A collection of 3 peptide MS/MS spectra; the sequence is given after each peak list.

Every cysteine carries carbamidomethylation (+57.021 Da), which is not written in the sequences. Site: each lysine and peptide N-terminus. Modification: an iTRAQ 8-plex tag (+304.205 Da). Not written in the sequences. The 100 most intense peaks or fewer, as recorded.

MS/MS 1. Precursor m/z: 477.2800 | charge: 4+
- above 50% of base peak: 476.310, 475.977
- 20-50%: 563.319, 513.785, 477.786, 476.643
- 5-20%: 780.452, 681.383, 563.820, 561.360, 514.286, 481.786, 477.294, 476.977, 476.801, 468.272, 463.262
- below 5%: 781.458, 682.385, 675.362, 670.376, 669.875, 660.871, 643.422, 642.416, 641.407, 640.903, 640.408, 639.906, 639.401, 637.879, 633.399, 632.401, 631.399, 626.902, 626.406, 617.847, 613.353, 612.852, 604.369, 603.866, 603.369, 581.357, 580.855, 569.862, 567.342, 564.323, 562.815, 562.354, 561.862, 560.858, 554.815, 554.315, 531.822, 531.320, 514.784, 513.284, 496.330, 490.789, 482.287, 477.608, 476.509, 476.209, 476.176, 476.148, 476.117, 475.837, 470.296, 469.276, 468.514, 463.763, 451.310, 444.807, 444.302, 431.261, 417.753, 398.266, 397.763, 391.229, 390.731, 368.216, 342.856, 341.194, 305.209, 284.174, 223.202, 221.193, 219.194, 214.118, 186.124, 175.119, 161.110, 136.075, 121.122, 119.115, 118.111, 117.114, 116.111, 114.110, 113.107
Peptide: YVNVVTGM[Oxidation]GGKR with an M+1 precursor - 99%
Calculated monoisotopic mass: 1904.0763 Da; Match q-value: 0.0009; Neutral mass: 1905.091 Da (M+1 peak)
Assignments:
ion	m/z
y1 +R	175.119
y6^2+	463.262
y7^2+ +T	513.785
y7^3+	342.856
y8^2+ +V	563.319
y9^2+ +V	612.852
y10^2+ +N	669.875
b1 +Y	468.272
b2 +V	567.342
b3 +N	681.383
b4 +V	780.452
y6-CH4SO^2+	431.261
y7-CH4SO^2+	481.786
y8-CH4SO^2+	531.320
y8-H2O^2+	554.315
y9-CH4SO^2+	580.855
y10-CH4SO^2+	637.879
y10-H2O^2+	660.871
internal-VN-CO	186.124
internal-VN	214.118
Y immonium	136.075
cleaved tag	305.209
tag reporter	113.107
tag reporter	114.110
tag reporter	116.111
tag reporter	117.114
tag reporter	118.111
tag reporter	119.115
tag reporter	121.122
y6^2+ isotope	463.763
b1 isotope	469.276
y7-CH4SO^2+ isotope	482.287
y7^2+ isotope	514.286
y7^2+ 2nd isotope	514.784
y8-CH4SO^2+ isotope	531.822
y8-H2O^2+ isotope	554.815
y8^2+ isotope	563.820
y8^2+ 2nd isotope	564.323
y9-CH4SO^2+ isotope	581.357
y9^2+ isotope	613.353
y10^2+ isotope	670.376
b3 isotope	682.385
b4 isotope	781.458

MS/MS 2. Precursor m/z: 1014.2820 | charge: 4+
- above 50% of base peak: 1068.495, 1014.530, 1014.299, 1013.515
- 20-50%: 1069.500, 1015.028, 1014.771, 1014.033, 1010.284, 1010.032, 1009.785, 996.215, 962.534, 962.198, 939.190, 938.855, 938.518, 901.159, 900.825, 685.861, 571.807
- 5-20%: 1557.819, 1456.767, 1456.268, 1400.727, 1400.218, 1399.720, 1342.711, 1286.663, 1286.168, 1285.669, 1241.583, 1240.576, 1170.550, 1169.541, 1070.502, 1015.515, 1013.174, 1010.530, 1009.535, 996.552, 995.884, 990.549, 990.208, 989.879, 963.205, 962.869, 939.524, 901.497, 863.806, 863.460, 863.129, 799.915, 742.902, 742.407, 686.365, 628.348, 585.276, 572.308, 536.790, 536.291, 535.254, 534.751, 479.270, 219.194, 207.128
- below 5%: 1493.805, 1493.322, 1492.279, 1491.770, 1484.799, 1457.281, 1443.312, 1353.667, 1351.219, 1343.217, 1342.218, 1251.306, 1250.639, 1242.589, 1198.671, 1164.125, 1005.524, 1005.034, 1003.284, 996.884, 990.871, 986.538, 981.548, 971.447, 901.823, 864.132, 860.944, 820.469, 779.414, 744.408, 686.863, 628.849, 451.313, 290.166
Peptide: TVVTDHNAIDLDQAKIEDLLATPSTDTFSSAR with an M+1 precursor - 99%
Calculated monoisotopic mass: 4052.1163 Da; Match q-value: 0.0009; Neutral mass: 4053.099 Da (M+1 peak)
Assignments:
ion	m/z
y9	971.447
y10 +P	1068.495
y10^2+	534.751
y11 +T	1169.541
y11^2+	585.276
y12 +A	1240.576
y13 +L	1353.667
y19^2+	1164.125
y21^2+ +DQ	1285.669
y22^2+ +L	1342.218
y23^2+ +D	1399.720
y24^2+ +I	1456.268
y25^2+ +A	1491.770
b5	820.469
b6^2+ +H	479.270
b7^2+ +N	536.291
b8^2+ +A	571.807
b9^2+ +I	628.348
b10^2+ +D	685.861
b11^2+ +L	742.407
b12^2+ +D	799.915
b18^3+	863.129
b19^3+ +L	900.825
b20^3+ +L	938.518
b21^3+ +A	962.198
b22^2+ +T	1493.322
b22^3+	995.884
b22-NH3^2+	1484.799
prec-H2O^4+	1009.535
prec-NH3^4+	1009.785
prec^4+	1014.033
y10^2+ isotope	535.254
b7^2+ isotope	536.790
b8^2+ isotope	572.308
b9^2+ isotope	628.849
b10^2+ isotope	686.365
b10^2+ 2nd isotope	686.863
b11^2+ isotope	742.902
b18^3+ isotope	863.460
b19^3+ isotope	901.159
b19^3+ 2nd isotope	901.497
b20^3+ isotope	938.855
b20^3+ 2nd isotope	939.190
b20^3+ 3rd isotope	939.524
b21^3+ isotope	962.534
b21^3+ 2nd isotope	962.869
b21^3+ 3rd isotope	963.205
b22^3+ isotope	996.215
b22^3+ 2nd isotope	996.552
b22^3+ 3rd isotope	996.884
prec-NH3^4+ isotope	1010.032
prec-NH3^4+ 2nd isotope	1010.284
prec-NH3^4+ 3rd isotope	1010.530
y10 isotope	1069.500
y10 2nd isotope	1070.502
y11 isotope	1170.550
y12 isotope	1241.583
y12 2nd isotope	1242.589
y21^2+ isotope	1286.168
y21^2+ 2nd isotope	1286.663
y22^2+ isotope	1342.711
y22^2+ 2nd isotope	1343.217
y23^2+ isotope	1400.218
y23^2+ 2nd isotope	1400.727
y24^2+ isotope	1456.767
y24^2+ 2nd isotope	1457.281
y25^2+ isotope	1492.279

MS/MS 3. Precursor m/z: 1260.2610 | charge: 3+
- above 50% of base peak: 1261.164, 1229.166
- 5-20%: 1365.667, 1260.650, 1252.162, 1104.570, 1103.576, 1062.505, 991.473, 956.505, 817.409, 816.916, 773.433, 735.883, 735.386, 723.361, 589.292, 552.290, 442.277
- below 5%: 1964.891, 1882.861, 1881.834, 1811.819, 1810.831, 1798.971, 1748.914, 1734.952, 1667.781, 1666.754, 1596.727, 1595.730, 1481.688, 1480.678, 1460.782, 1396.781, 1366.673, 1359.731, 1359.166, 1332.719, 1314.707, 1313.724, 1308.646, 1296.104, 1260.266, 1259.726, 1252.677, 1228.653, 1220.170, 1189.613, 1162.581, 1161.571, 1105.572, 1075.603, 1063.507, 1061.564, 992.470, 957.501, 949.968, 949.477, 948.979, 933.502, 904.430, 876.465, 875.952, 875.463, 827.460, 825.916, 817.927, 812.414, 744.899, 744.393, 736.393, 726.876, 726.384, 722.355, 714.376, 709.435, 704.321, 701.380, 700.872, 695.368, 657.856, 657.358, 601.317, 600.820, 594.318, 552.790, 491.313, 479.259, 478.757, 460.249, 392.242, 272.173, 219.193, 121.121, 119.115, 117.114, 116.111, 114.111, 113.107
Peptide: NTGHLEFPLSSYVM[Oxidation]AGSADN[Deamidated]GFVASSIDESTPR with an M+1 precursor - 90%
Calculated monoisotopic mass: 3776.7783 Da; Neutral mass: 3777.761 Da (M+1 peak)
Assignments:
ion	m/z
y2 +PR	272.173
y4 +ST	460.249
y5 +E	589.292
y6 +D	704.321
y8 +SI	904.430
y9 +S	991.473
y10 +A	1062.505
y11 +V	1161.571
y12 +F	1308.646
y13 +G	1365.667
y14 +N[Deamidated]	1480.678
y15 +D	1595.730
y16 +A	1666.754
y18 +GS	1810.831
y19 +A	1881.834
b4	714.376
b5 +L	827.460
b6 +E	956.505
b6^2+	478.757
b7 +F	1103.576
b7^2+	552.290
b8^2+ +P	600.820
b9 +L	1313.724
b9^2+	657.358
b10^2+ +S	700.872
b11^2+ +S	744.393
b12^2+ +Y	825.916
b13^2+ +V	875.463
b14^2+ +M[Oxidation]	948.979
b11-H2O^2+	735.386
b11-NH3^2+	735.883
b12-H2O^2+	816.916
tag reporter	113.107
tag reporter	114.111
tag reporter	116.111
tag reporter	117.114
tag reporter	119.115
tag reporter	121.121
b6^2+ isotope	479.259
b7^2+ isotope	552.790
b8^2+ isotope	601.317
b9^2+ isotope	657.856
b10^2+ isotope	701.380
b11^2+ isotope	744.899
b14^2+ isotope	949.477
b6 isotope	957.501
y9 isotope	992.470
y10 isotope	1063.507
b7 isotope	1104.570
b7 2nd isotope	1105.572
y11 isotope	1162.581
y13 isotope	1366.673
y14 isotope	1481.688
y15 isotope	1596.727
y18 isotope	1811.819

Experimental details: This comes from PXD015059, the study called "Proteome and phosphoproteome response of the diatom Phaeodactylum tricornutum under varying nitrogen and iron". In terms of species, the sample is from Phaeodactylum tricornutum. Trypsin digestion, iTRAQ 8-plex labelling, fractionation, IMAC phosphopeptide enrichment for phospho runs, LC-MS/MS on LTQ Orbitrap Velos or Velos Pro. Peptides were generated by digestion with trypsin. The mass spectrometer was LTQ Orbitrap Velos.